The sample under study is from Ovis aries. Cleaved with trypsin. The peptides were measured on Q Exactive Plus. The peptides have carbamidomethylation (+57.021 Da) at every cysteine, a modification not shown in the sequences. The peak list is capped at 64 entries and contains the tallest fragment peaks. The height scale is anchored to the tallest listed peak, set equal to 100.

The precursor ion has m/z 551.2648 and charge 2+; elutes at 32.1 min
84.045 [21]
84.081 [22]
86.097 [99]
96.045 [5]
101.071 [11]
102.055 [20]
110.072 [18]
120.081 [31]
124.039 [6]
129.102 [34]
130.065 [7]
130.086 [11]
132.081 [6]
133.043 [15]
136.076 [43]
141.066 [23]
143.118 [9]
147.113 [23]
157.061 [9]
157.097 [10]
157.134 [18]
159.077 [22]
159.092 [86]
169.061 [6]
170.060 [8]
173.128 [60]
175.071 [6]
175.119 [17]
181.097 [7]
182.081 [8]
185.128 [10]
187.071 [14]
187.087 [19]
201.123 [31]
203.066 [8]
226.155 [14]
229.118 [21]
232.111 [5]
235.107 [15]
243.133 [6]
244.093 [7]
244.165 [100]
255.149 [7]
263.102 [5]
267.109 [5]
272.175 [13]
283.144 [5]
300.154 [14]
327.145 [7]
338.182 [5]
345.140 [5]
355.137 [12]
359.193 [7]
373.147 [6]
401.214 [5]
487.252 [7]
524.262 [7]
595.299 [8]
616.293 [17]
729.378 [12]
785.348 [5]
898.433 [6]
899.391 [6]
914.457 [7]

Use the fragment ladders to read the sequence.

Precursor: m/z 551.2648; charge: 2+; neutral mass: 1100.515 Da.

y ladder, read from the C-terminal end, beginning with water plus a proton (19.018):
y1 147.113: +128.095 = K
y2 244.165: +97.052 = P
y3 359.193: +115.028 = D
y4 487.252: +128.059 = Q
y5 616.293: +129.041 = E
y6 729.378: +113.085 = L/I
Going from the last y ion to the whole peptide (MH+): 372.14 = maybe W + W

Reading from the N-terminal end, the b series starts at a proton (1.007):
b? 187.071: +186.064 = perhaps W, or A + D, or E + G (order unknown)
b? 373.147: +186.076 = W

Combined: <gap 186.064>WLEQDPK. These steps give only the mass of each gap. I and L are not distinguished.

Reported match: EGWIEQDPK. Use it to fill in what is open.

The gap of 186.064 is EG, calculated 186.064.
Whole peptide: calculated 1100.514 Da, measured 1100.515.

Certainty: almost certain, 99%
Fragment assignments:
- 244.165: y2
- 86.097: imm L/I
- 159.092: imm W
- 129.102: y1-H2O
- 147.113: y1
- 159.077: a2
- 84.081: imm K-NH3
- 84.045: imm E-H2O
- 102.055: a1
- 616.293: y5
- 226.155: y2-H2O
- 187.071: b2
- 729.378: y6
- 355.137: b3-H2O
- 130.086: y1-NH3
- 101.071: imm Q
- 244.093: QD internal
- 359.193: y3
- 487.252: y4
- 373.147: b3
- 169.061: b2-H2O
- 243.133: IE internal
- 898.433: y7-NH3